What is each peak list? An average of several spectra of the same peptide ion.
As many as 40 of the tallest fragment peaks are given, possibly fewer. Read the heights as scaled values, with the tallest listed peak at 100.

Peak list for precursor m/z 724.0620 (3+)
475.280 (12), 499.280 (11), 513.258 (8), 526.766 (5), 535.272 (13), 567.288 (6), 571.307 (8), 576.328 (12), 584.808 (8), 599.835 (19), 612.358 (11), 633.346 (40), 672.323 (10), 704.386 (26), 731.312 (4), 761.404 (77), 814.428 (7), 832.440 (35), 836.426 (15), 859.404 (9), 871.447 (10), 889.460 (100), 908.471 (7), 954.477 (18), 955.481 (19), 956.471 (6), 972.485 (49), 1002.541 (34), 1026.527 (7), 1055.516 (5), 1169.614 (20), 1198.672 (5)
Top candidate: LKEQISDGTPVIGAGAGTGISAK
Confidence: 99%
Share of listed intensity explained: 86%
Order not shown by the fragments: L1-Q4, S6-D7, G19-K23
Fragment matches: 475.280 is y5, 576.328 is y6, 633.346 is y7, 704.386 is y8, 761.404 is y9, 832.440 is y10, 889.460 is y11, 1002.541 is y12, 1198.672 is y14, 599.835 is y14 2+, 836.426 is y19 2+, 499.280 is b4, 612.358 is b5, 814.428 is b7, 871.447 is b8, 972.485 is b9, 535.272 is b10 2+, 584.808 is b11 2+, 956.471 is y21-NH3 2+, 954.477 is b9-H2O, 526.766 is b10-NH3 2+, 955.481 is b9-H2O iso1

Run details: The sample was obtained from Zea mays. Ions fragmented via CID.